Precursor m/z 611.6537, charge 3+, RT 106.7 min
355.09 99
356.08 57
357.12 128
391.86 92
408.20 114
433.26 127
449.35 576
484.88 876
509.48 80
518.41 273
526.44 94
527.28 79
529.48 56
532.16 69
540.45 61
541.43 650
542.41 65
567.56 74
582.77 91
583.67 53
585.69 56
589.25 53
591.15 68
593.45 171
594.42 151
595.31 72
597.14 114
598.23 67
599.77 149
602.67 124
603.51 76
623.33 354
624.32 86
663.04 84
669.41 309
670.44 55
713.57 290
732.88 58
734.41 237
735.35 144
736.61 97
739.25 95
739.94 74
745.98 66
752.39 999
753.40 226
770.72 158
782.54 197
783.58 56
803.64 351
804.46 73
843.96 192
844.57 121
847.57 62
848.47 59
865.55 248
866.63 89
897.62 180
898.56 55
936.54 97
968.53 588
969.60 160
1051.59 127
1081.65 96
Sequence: (+57.02)-VRQDILDAIENTNFK (confidence 0.50) or VRQD(+57.02)ILDAIENTNFK (confidence 0.10)
Neutral mass: 1831.939 Da
Fragment ions (first sequence):
m/z 752.39: y6
m/z 484.88: b8++
m/z 541.43: b9++
m/z 968.53: b8
m/z 449.35: b7++
m/z 623.33: y5
m/z 669.41: b5
m/z 713.57: b12++
m/z 865.55: y7
m/z 734.41: y6-H2O
m/z 753.40: y6 M+1
m/z 782.54: b6
m/z 843.96: b14++
m/z 897.62: b7
m/z 969.60: b8 M+1
m/z 770.72: b13++
m/z 433.26: y7++
m/z 1051.59: y9
m/z 408.20: y3
m/z 936.54: y8
m/z 1081.65: b9
m/z 526.44: y9++
m/z 391.86: b6++
m/z 582.77: y10++
m/z 866.63: y7 M+1
m/z 624.32: y5 M+1
m/z 663.04: b11++
m/z 783.58: b6 M+1
m/z 898.56: b7 M+1
m/z 670.44: b5 M+1

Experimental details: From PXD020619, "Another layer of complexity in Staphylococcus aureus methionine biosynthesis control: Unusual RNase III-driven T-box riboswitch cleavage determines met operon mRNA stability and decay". Material from Staphylococcus aureus subsp. aureus str. Newman was analysed. Sample details: strain: Newman; material: cells; medium: chemically defined medium without methionine; treatment: methionine addition after methionine deprivation; dose: 10 mM methionine; time: 60 min after methionine addition; method: Orbitrap Elite, label-free. Proteolysis was carried out with trypsin. The spectra were recorded with CID fragmentation. Expect fragment mass errors of up to 0.5 m/z.